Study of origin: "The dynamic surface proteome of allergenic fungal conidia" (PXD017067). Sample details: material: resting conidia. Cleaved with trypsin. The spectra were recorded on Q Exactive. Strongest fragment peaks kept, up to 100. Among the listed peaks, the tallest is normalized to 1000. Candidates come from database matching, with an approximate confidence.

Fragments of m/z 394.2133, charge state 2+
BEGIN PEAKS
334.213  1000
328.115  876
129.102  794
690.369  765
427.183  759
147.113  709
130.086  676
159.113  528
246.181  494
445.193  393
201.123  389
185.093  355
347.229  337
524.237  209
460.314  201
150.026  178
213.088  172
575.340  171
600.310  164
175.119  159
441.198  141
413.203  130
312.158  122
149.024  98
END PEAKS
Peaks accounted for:
mz,ion
147.11,y1
246.18,y2
347.23,y3
460.31,y4
575.34,y5
690.37,y6
213.09,b2
328.12,b3
441.20,b4
129.10,y1-H2O
130.09,y1-NH3
524.24,b5-H2O
185.09,a2
413.20,a4
201.12,TV internal
445.19,DDIT internal
Ranking:
1. PDDITVK, almost certain, 99%
Molecular formula: C34H58N8O13 | Share of listed intensity explained: 69% | Source protein: Class I hydrophobin 1 (rodA, P41746) | Measured neutral mass: 786.412 Da | Termini: one end was not made by the enzyme | Residues whose order the peaks leave open: none